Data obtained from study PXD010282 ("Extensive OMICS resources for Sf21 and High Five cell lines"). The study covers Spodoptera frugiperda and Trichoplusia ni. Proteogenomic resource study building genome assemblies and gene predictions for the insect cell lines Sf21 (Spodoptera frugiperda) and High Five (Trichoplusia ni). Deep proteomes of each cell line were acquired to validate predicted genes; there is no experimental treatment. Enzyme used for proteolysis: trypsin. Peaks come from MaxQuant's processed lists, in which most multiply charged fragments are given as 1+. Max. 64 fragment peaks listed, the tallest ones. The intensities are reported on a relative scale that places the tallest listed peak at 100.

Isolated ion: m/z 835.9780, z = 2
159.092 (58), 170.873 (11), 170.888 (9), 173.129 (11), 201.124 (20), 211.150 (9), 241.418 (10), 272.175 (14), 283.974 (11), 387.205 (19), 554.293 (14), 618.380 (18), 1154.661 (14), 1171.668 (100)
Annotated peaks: 618.38 y6 | 1171.67 y11 | 201.12 b2 | 387.21 b3 | 1154.66 y11-NH3 | 173.13 a2 | 554.29 int(PTQQV) | 159.09 imm(W)
ID: TVWLPTQQVIGTLSK
Probability: 90%
Modified residues: none
Calculated monoisotopic mass: 1669.9403 Da
Matched intensity: 80%
Backbone bonds with an ion: 4 of 14
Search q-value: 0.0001
Source protein: Uncharacterized protein LOC113508290 isoform X1 (LOC113508290, A0A7E5X1J2)
Position in protein: 148-162
Protein's organism: Trichoplusia ni
Precursor neutral mass: 1669.941 Da